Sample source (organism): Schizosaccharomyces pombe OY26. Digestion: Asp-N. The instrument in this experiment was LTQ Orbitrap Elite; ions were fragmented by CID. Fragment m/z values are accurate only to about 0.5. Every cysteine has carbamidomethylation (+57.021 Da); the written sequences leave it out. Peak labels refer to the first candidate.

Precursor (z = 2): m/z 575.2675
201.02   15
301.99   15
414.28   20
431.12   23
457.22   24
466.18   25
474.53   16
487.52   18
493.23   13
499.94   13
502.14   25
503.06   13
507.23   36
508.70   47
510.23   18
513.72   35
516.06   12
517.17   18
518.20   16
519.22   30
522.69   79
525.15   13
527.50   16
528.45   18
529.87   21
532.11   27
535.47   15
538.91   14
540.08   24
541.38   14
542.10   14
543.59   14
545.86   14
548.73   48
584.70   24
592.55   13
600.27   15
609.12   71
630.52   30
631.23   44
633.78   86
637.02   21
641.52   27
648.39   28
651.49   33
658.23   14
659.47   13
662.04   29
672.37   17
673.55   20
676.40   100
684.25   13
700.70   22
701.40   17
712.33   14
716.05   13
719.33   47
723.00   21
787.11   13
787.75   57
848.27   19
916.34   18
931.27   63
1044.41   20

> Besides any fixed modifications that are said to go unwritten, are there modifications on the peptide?
No reportable modification.

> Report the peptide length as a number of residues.
Residue count: 11.

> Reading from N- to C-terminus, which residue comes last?
S = serine.

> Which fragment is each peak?
519.22 is y5; 648.39 is y6 +E; 719.33 is y7 +A; 848.27 is y8 +E; 301.99 is b3 +DDA; 431.12 is b4 +E; 502.14 is b5 +A; 631.23 is b6 +E; 931.27 is b9 +KTA; 1044.41 is b10 +L; 522.69 is b10++

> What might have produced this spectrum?
DDAEAEKTALS - very strong

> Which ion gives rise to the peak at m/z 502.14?
At m/z 502.14 the ion is b5, which denotes the first 5 residues (DDAEA), charge 1+.